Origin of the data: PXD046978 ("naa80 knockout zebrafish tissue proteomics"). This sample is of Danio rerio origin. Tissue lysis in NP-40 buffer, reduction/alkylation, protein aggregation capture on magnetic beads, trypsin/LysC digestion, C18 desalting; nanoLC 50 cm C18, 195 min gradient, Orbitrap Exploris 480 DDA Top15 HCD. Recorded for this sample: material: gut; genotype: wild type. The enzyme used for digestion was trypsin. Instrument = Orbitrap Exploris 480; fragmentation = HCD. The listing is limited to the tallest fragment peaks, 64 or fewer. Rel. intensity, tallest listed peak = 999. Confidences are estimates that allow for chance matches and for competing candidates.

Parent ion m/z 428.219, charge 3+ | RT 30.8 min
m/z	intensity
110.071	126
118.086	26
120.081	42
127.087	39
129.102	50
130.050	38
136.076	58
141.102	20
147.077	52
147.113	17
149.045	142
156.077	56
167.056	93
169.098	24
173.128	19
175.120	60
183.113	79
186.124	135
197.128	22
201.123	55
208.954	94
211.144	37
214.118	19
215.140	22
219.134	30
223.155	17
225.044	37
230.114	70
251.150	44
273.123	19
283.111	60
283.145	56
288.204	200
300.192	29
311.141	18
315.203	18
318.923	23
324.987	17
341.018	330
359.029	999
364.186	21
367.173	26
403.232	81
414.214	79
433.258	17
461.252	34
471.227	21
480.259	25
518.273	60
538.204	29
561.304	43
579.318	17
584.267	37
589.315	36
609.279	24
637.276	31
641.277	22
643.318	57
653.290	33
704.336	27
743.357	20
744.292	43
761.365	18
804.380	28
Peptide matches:
#1 EVLHGADGTDIR | 0.99
Modified residues: none
Molecular formula: C53H87N17O20
Calculated mass: 1281.6313 Da
Explained intensity: 19%
Bonds covered: 6 of 11
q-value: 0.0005
Protein's organism: Danio rerio
Observed mass: 1281.635 Da
Order taken from the database: E1-L3, G5-D7, G8-T9
Interpreted peaks: 288.204 = y2; 110.071 = imm(H); 403.232 = y3; 518.273 = b5-H2O; 175.120 = y1; 201.123 = a2; 561.304 = y5; 589.315 = b6-H2O; 461.252 = b4-H2O; 804.380 = y8; 704.336 = b7-H2O; 471.227 = y9++; 761.365 = b8-H2O